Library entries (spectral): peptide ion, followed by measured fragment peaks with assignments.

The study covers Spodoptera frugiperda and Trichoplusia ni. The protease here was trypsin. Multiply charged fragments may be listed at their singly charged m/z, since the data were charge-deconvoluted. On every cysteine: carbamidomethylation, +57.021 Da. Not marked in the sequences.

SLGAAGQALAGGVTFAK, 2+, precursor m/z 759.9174
```text
1119.613:100 [y12]
750.416:79 [y8]
934.537:78 [y10]
299.059:72
1237.567:57
258.145:49 [b3]
1190.647:49 [y13]
679.378:47 [y7]
173.129:39 [a2]
863.501:34 [y9]
794.419:30
1460.769:30
359.027:26
466.268:25 [y4]
864.482:23
329.183:22 [b4]
1318.713:21 [y15]
928.459:18
355.072:17
365.222:15 [y3]
417.037:15
211.143:15
201.124:15 [b2]
416.038:13
382.210:13 [b5-H2O]
1041.531:13
257.124:12 [int AGQ]
218.150:12 [y2]
442.245:12
686.332:12
281.052:11
429.089:10
299.173:9 [int LAGG]
147.113:8 [y1]
954.451:8
357.068:8
966.475:7
311.172:7 [b4-H2O]
977.543:7
415.041:6
149.044:6
284.161:6
301.185:6 [a4]
400.218:6 [b5]
976.572:5
221.082:5
183.149:5
227.140:5
129.102:5 [y1-H2O]
343.668:5
656.340:5 [b8]
270.148:5
200.102:5 [int QA]
130.086:5 [y1-NH3]
368.191:4
197.129:4
638.333:4 [b8-H2O]
1213.345:4
1102.597:4 [y12-NH3]
697.365:4
1062.592:4 [y11]
239.095:4
445.238:4
642.244:4
```
Estimated probability: 99%

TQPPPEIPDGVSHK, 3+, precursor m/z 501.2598
```text
739.374:100 [y7]
1175.604:78 [y11]
1272.661:52 [y12]
1078.552:47 [y10]
421.209:38 [int PPPE]
230.114:24 [b2]
527.295:19 [y5]
534.293:18 [int PPPEI]
642.321:15 [y6]
888.446:13
195.077:13
1000.579:10
650.315:10 [b6]
227.103:10 [int PE]
371.203:8 [y3]
801.414:8
593.269:7 [int PDGVSH]
721.364:7 [y7-H2O]
506.304:7
852.460:6 [y8]
437.239:6 [int PPEI]
195.112:6 [int PP]
424.218:6 [b4]
1157.602:6 [y11-H2O]
361.186:5 [y7-H2O^2+]
284.172:5 [y2]
729.467:5
126.055:5
147.113:5 [y1]
213.088:5 [b2-NH3]
324.154:4 [int PPE]
173.056:4 [int DG]
611.280:4
340.185:4 [int PEI]
244.165:4
130.086:3 [y1-NH3]
225.097:3 [int SH]
212.102:3 [b2-H2O]
201.123:3
470.277:3 [y4]
746.376:3 [b7-NH3]
129.102:3 [y1-H2O]
630.395:3
167.117:3 [int PP-CO]
412.254:3
492.266:3
409.243:3
353.194:3 [y3-H2O]
1060.536:3 [y10-H2O]
424.891:2 [y12^3+]
185.092:2
524.263:2
178.050:2
633.302:2
624.316:2 [y6-H2O]
266.161:2 [y2-H2O]
387.203:2
984.513:2
202.119:1 [a2]
627.828:1 [y12-H2O^2+]
393.216:1
828.529:1
572.792:1
173.128:1
```
Estimated probability: 99%